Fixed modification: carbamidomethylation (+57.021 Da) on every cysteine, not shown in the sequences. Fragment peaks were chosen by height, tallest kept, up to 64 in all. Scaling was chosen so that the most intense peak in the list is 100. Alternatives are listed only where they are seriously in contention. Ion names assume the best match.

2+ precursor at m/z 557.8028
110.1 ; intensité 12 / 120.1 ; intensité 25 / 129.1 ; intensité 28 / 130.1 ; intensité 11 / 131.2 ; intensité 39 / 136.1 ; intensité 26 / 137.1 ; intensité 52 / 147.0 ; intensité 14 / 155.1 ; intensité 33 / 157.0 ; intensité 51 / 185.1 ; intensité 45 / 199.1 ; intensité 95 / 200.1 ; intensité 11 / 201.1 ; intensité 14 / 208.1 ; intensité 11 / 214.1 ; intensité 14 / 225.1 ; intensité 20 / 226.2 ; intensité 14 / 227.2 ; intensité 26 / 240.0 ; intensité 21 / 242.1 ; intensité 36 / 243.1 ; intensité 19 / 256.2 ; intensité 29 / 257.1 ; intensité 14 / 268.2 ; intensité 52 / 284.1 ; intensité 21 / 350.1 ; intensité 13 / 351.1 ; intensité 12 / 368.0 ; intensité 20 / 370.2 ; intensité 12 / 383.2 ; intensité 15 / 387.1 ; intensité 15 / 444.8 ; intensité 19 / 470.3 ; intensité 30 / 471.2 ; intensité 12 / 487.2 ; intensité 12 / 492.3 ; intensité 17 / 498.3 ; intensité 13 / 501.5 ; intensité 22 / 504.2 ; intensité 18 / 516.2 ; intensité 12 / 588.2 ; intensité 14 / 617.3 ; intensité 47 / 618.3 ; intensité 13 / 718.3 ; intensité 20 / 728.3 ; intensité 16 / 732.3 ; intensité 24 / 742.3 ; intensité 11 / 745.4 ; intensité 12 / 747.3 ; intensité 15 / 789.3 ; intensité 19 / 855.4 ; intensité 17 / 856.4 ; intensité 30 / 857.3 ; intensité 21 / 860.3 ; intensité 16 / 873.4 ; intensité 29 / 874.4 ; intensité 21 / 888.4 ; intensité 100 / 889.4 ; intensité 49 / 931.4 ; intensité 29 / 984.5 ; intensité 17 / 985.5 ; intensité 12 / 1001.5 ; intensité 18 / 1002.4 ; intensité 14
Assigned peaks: 120.1 (imm(F)), 137.1 (y1-H2O), 155.1 (y1), 214.1 (a2), 225.1 (b2-NH3), 242.1 (b2), 268.2 (y2), 370.2 (b3), 383.2 (y3), 470.3 (y4), 471.2 (y4 13C), 498.3 (b4), 501.5 (y8++), 617.3 (y5), 618.3 (y5 13C), 728.3 (y6-NH3), 732.3 (b6), 745.4 (y6), 855.4 (y7-H2O), 856.4 (y7-NH3), 857.3 (y7-NH3 13C), 873.4 (y7), 984.5 (y8-NH3), 985.5 (y8-NH3 13C), 1001.5 (y8), 1002.4 (y8 13C)
Best candidate: IQQQFSDLK(+8)
Estimated confidence: firm
Molecular formula: C43[13C]6H79N11[15N]2O16
Theoretical neutral mass: 1113.5910 Da
Share of listed intensity explained: 39%
Bonds covered: 8 of 8
Taxon: Homo sapiens
Observed mass: 1113.591 Da
Order taken from the database: none

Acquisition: Species sampled: Homo sapiens. The data come from Orbitrap Fusion. Fragment masses are of low resolution, good to about 0.5 m/z.